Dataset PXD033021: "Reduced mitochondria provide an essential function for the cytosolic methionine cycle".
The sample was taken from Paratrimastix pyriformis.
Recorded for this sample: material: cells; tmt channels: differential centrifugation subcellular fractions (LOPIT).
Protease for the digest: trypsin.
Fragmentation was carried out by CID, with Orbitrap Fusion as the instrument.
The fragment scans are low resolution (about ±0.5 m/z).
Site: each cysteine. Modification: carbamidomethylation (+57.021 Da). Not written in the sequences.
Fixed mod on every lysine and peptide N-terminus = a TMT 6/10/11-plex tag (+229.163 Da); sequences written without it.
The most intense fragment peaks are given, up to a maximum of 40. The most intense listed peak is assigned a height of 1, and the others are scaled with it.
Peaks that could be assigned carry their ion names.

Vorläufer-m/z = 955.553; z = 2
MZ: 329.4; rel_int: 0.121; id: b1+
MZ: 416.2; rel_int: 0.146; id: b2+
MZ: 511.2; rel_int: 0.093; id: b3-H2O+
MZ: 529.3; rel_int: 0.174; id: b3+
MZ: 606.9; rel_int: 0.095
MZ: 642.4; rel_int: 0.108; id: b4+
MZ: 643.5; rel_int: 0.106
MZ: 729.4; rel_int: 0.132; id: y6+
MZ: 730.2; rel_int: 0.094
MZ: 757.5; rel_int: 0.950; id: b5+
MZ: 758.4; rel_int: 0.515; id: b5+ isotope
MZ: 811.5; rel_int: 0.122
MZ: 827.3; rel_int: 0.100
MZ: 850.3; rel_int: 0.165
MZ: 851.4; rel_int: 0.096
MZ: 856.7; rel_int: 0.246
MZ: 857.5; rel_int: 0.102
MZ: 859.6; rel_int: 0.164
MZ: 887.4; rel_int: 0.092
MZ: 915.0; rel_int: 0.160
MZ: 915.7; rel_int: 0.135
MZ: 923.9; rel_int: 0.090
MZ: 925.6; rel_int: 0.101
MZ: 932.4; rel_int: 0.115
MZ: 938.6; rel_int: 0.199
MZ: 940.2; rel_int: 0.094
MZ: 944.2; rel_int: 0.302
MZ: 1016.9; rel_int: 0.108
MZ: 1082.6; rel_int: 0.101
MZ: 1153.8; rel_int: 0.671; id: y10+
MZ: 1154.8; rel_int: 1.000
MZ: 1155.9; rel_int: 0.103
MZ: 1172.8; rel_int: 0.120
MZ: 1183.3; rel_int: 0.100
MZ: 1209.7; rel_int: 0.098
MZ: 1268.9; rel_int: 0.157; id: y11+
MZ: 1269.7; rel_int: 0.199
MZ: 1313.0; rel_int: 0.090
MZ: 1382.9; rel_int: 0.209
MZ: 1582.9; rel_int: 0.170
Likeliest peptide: VSIIDPVVQ[+0.9840]ASLPWR
Confidence: possible, 45%
Also possible: anything else [possible, 55%]